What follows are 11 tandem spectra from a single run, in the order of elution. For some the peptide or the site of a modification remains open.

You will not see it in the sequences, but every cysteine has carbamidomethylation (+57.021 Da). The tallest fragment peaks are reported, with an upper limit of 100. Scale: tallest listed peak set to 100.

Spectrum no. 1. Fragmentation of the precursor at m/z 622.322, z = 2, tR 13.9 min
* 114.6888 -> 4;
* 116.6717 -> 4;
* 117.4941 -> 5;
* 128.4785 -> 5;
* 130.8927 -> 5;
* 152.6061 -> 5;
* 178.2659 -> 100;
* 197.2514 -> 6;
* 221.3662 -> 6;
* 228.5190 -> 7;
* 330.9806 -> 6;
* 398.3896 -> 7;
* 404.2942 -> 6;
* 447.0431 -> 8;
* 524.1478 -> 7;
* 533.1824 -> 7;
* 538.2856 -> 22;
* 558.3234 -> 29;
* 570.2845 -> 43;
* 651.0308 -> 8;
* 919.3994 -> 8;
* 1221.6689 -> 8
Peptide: APWSMILESLP
Estimated confidence: tentative, 60%
Other possibilities: other (tentative, 40%)
Observed mass: 1242.629 Da
Fragment matches: y5 558.3234

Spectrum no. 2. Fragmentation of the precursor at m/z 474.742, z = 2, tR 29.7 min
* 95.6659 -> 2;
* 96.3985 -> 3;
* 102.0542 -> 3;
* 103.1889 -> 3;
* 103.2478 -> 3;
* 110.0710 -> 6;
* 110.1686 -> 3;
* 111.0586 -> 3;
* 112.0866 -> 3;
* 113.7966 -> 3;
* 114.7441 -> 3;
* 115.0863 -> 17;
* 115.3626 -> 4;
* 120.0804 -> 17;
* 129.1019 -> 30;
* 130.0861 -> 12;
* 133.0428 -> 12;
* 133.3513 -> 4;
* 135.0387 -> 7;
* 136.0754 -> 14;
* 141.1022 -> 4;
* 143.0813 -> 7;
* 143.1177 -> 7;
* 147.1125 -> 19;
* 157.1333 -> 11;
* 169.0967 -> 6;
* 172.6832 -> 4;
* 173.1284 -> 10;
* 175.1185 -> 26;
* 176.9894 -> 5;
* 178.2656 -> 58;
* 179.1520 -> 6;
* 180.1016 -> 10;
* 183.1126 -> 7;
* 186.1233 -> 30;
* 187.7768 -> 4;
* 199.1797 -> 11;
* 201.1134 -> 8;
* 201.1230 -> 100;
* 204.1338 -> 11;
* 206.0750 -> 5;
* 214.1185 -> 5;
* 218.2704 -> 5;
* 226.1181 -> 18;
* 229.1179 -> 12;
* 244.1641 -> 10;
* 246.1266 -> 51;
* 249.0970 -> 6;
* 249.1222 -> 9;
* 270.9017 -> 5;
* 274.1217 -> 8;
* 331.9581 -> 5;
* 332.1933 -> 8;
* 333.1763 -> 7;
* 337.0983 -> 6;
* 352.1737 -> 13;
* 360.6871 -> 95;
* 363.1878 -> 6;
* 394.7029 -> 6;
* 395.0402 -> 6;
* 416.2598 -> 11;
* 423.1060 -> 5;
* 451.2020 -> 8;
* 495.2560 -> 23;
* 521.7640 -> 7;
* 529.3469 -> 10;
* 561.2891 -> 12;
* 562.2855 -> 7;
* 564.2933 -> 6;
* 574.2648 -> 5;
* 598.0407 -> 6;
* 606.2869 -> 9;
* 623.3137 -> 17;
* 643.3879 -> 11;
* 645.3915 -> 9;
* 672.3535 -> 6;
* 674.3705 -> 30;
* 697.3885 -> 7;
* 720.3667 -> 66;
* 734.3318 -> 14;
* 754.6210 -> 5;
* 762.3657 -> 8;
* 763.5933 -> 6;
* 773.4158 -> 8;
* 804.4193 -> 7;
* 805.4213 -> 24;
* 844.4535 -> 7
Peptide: DLPQYGQK
Estimated confidence: confident, 98%
Protein match: Protein SCAI (SCAI, A0A096NJY8)
Observed mass: 947.469 Da
Fragment matches: y1 147.1125 | y3 332.1933 | y4 495.2560 | y5 623.3137 | y6 720.3667 | y6++ 360.6871 | b2 229.1179 | y1-H2O 129.1019 | y1-NH3 130.0861 | y5-NH3 606.2869 | y6-NH3++ 352.1737 | a2 201.1230 | internal PQYGQ 574.2648 | immonium Y 136.0754

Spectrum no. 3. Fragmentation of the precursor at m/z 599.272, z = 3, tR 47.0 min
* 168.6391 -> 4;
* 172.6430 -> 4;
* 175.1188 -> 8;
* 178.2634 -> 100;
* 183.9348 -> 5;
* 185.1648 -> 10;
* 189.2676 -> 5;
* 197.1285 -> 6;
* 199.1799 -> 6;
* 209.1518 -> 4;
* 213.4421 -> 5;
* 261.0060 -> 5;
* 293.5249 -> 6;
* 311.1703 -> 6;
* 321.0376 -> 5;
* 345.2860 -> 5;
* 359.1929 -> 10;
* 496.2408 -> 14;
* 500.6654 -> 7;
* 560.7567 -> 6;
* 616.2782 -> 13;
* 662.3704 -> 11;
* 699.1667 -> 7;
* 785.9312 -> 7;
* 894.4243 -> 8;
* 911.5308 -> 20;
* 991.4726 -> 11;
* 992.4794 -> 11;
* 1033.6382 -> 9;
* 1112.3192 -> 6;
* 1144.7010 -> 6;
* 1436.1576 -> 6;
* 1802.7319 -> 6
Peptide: DGFNIEEPYEDKPDK
Estimated confidence: fairly confident, 90%
Protein match: Microtubule-associated protein (MAP2, A0A8I5R684)
Observed mass: 1794.794 Da
Fragment matches: y3 359.1929 | y7 894.4243 | y8 991.4726 | y8++ 496.2408 | y9++ 560.7567 | y10-H2O++ 616.2782 | y8 isotope 992.4794

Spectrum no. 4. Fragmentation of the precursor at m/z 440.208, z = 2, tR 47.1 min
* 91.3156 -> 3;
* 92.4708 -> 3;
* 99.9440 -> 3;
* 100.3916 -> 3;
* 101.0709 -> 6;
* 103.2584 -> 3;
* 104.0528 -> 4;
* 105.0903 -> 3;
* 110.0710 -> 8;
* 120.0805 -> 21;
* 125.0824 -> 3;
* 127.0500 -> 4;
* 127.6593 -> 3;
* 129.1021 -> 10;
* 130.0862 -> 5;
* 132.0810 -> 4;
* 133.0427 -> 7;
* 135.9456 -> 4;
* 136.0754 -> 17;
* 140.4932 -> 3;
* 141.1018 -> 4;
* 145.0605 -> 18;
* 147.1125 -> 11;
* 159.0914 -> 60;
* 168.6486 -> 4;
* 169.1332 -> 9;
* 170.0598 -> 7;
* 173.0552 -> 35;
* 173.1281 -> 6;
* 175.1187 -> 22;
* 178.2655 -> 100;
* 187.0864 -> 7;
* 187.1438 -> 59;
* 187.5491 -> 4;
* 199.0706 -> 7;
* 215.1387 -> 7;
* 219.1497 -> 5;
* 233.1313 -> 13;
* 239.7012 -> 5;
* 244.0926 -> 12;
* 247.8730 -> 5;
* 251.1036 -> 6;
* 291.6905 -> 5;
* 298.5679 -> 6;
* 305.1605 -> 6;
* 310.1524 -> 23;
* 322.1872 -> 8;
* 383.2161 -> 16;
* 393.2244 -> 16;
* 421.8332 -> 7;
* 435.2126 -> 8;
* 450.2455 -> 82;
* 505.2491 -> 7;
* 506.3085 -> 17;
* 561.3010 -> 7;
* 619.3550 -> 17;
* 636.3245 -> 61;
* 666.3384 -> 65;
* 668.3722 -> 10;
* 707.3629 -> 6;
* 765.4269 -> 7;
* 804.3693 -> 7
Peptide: DGARSMSR
Estimated confidence: leaning, 70%
Other possibilities: other (doubtful, 30%)
Observed mass: 878.401 Da
Fragment matches: y1 175.1187 | y5 636.3245 | y6 707.3629 | b2 173.0552 | b3 244.0926 | y5-NH3++ 310.1524 | a2 145.0605 | immonium M 104.0528

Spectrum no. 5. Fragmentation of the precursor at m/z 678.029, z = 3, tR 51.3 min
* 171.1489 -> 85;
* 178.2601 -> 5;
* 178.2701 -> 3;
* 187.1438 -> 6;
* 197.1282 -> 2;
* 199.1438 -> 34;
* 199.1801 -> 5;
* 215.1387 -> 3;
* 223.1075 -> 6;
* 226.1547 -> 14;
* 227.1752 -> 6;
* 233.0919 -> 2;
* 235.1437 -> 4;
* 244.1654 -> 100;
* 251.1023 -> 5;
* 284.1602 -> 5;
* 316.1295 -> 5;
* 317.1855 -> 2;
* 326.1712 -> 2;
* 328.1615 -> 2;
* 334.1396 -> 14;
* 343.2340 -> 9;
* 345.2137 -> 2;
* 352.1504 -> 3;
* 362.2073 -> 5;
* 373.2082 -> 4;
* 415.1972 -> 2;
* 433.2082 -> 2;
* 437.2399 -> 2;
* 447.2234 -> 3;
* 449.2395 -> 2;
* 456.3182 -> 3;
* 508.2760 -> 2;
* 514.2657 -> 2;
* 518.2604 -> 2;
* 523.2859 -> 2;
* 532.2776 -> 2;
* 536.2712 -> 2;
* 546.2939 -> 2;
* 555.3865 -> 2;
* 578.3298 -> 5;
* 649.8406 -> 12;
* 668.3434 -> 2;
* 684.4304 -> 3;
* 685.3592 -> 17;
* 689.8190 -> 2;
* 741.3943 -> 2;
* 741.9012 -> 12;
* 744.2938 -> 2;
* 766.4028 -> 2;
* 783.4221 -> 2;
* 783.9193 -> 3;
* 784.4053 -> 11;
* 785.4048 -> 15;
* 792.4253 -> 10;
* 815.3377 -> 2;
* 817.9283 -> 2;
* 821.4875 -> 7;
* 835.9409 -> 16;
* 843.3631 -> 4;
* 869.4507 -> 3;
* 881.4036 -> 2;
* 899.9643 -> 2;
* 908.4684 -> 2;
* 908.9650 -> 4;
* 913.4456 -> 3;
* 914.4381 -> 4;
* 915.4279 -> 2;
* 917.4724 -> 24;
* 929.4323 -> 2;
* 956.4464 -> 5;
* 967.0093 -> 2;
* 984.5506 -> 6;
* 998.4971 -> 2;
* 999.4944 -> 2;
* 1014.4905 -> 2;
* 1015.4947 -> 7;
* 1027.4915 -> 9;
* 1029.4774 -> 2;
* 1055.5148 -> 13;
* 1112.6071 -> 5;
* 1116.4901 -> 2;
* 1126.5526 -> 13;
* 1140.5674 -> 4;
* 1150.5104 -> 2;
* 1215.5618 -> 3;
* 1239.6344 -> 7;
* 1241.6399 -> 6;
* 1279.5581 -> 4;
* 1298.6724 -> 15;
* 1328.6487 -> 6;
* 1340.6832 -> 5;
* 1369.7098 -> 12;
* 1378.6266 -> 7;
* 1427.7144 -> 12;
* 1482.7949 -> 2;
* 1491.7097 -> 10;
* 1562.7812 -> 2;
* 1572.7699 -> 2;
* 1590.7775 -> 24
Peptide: VVYSTLAGEQYHEVLVPK
Estimated confidence: confident, 99%
Protein match: Tenascin-R (TNR, A0A096NDK5)
Observed mass: 2031.065 Da
Fragment matches: y2 244.1654 | y3 343.2340 | y4 456.3182 | y5 555.3865 | y6 684.4304 | y7 821.4875 | y8 984.5506 | y9 1112.6071 | y11 1298.6724 | y11++ 649.8406 | y12 1369.7098 | y12++ 685.3592 | y13 1482.7949 | y13++ 741.9012 | y14++ 792.4253 | y15++ 835.9409 | y16++ 917.4724 | y17++ 967.0093 | b2 199.1438 | b3 362.2073 | b4 449.2395 | y2-H2O 226.1547 | y14-H2O++ 783.4221 | y14-NH3++ 783.9193 | y16-H2O++ 908.4684 | y16-NH3++ 908.9650 | b5-H2O 532.2776 | a2 171.1489 | internal TL-CO 187.1438 | internal VP 197.1282 | internal TL 215.1387 | internal YS-CO 223.1075 | internal YS-H2O 233.0919 | internal YS 251.1023 | internal YST-H2O 334.1396 | internal YST 352.1504 | internal STLA 373.2082

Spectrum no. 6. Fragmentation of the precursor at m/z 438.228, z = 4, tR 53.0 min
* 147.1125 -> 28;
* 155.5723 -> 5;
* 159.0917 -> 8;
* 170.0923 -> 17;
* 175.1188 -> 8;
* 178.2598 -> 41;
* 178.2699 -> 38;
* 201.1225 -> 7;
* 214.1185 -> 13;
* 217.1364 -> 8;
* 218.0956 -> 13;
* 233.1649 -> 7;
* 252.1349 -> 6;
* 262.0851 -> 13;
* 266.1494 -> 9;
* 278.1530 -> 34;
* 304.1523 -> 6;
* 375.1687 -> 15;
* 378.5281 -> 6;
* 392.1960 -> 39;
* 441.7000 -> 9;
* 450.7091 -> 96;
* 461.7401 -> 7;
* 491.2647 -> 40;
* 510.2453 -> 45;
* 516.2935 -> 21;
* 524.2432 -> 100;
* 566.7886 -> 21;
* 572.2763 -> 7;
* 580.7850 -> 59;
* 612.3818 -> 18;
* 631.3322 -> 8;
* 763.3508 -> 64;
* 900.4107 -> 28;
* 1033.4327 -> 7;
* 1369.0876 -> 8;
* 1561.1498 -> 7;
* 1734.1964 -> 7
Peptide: YREWQHFLVVNMK
Estimated confidence: confident, 99%
Protein match: Phosphatidylethanolamine-binding protein 1 (PEBP1, A0A2I3M4D9)
Observed mass: 1748.883 Da
Fragment matches: y1 147.1125 | y2 278.1530 | y3 392.1960 | y4 491.2647 | b5 763.3508 | b6 900.4107 | b6++ 450.7091 | b7++ 524.2432 | b8++ 580.7850 | y3-NH3 375.1687 | b6-H2O++ 441.7000 | b8-NH3++ 572.2763 | internal VN 214.1185 | immonium W 159.0917

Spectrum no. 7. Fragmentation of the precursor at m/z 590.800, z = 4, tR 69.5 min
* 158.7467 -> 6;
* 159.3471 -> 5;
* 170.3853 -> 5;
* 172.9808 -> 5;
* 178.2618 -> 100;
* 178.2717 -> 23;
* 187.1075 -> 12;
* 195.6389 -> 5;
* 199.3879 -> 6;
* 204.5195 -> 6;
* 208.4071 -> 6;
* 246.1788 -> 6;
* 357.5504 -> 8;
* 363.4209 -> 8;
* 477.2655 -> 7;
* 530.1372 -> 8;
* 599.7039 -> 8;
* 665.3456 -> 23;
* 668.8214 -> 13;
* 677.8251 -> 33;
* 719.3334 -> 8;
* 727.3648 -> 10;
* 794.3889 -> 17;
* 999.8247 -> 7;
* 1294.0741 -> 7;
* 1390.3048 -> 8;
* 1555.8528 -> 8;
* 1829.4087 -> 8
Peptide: EKLTGLHEMWEVLESTTQTK
Estimated confidence: fairly confident, 90%
Protein match: Spectrin beta chain (SPTBN1, A0A2I3M122)
Observed mass: 2359.171 Da
Fragment matches: y4 477.2655 | y6 665.3456 | y7 794.3889 | b11++ 677.8251 | b12++ 727.3648 | b11-H2O++ 668.8214

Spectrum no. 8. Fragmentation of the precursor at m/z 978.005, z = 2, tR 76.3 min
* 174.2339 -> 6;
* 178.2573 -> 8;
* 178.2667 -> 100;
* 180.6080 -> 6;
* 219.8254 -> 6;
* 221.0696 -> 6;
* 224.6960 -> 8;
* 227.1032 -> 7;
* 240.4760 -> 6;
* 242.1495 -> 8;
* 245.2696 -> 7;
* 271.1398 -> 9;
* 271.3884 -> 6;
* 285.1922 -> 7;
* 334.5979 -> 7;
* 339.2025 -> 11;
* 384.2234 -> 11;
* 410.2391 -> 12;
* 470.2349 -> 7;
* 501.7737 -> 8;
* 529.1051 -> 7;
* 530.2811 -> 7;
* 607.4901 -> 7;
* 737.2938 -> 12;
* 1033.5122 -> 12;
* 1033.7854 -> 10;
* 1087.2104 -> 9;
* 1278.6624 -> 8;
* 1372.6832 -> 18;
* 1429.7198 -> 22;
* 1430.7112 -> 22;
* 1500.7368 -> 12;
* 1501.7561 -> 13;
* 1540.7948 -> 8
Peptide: ALGAAAAGPELAQLQEMWK
Estimated confidence: fairly confident, 90%
Protein match: Spectrin beta chain (SPTBN2, A0A096MRI4)
Observed mass: 1953.995 Da
Fragment matches: y8 1033.5122 | y11 1372.6832 | y12 1429.7198 | y13 1500.7368 | b3 242.1495 | b5 384.2234 | y12 isotope 1430.7112

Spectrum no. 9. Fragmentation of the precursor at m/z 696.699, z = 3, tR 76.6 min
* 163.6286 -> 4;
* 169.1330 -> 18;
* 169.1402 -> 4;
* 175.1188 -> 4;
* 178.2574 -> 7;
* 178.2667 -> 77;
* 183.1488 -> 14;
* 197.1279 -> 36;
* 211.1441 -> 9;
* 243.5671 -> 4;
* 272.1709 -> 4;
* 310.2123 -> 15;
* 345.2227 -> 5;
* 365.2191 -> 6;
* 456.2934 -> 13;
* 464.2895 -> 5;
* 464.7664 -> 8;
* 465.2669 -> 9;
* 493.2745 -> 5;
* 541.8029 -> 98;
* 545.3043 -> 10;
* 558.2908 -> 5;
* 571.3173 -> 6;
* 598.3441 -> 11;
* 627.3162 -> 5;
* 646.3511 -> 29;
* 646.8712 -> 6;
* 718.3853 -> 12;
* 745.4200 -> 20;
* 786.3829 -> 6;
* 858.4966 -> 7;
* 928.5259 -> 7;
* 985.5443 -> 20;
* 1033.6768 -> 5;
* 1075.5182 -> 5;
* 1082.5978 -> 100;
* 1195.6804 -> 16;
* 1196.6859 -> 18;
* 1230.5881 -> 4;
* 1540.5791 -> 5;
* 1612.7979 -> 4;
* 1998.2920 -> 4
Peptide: GAASSALELTEAELVTAEAVR
Estimated confidence: fairly confident, 90%
Protein match: formyltetrahydrofolate dehydrogenase (ALDH1L1, A0A8I5MZM1)
Observed mass: 2087.075 Da
Fragment matches: y1 175.1188 | y3 345.2227 | y5 545.3043 | y6 646.3511 | y7 745.4200 | y8 858.4966 | b7 558.2908 | b13 1230.5881
Likely also present: VPLPGPLFDALPR, charge 2, m/z 696.41; its peaks: b2 197.1279 | y2 272.1709 | b3 310.2123 | y4 456.2934 | b5 464.2895 | y5 571.3173 | y6 718.3853 | y8 928.5259 | y9 985.5443 | y10 1082.5978 | y11 1195.6804

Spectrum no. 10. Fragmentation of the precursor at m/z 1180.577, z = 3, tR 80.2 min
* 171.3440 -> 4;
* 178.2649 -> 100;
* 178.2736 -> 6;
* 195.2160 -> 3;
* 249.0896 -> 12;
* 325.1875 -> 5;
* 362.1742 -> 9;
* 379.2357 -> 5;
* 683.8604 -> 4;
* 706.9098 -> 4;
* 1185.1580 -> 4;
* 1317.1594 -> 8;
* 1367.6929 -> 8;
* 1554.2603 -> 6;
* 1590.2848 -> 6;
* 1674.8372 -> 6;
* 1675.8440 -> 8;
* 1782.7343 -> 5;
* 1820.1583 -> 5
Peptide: M[+15.9949]TIAGTTDTPTDVTPHPIPSEEDINFILNEVR
Estimated confidence: tentative, 60%
Other possibilities: other (tentative, 40%)
Observed mass: 3538.709 Da
Fragment matches: y14 1674.8372 | y28++ 1554.2603 | b2 249.0896 | b3 362.1742 | y14 isotope 1675.8440

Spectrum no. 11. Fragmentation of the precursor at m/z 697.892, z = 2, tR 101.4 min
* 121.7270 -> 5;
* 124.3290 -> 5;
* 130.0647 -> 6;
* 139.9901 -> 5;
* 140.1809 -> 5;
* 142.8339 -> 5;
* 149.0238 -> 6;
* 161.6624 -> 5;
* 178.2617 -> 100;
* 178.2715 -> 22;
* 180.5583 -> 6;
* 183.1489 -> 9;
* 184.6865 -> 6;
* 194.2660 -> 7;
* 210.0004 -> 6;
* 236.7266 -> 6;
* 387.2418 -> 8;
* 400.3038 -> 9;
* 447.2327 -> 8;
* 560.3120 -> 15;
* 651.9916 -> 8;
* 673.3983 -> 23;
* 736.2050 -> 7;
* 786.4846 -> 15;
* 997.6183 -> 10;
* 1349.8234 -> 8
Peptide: [-17.0265]-QWTPLIILANSR
Estimated confidence: fairly confident, 90%
Protein match: Diacylglycerol kinase (DGKE, A0A096P4Q8)
Observed mass: 1393.769 Da
Fragment matches: y4 447.2327 | y5 560.3120 | y6 673.3983 | y7 786.4846

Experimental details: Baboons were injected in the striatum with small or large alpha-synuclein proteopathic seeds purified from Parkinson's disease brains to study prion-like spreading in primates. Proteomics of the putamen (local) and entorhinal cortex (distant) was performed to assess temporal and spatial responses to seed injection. Conditions of this sample: organism: Papio (baboon). Enzyme used for proteolysis: trypsin. For these measurements the instrument was Orbitrap Fusion Lumos and fragmentation was done by HCD.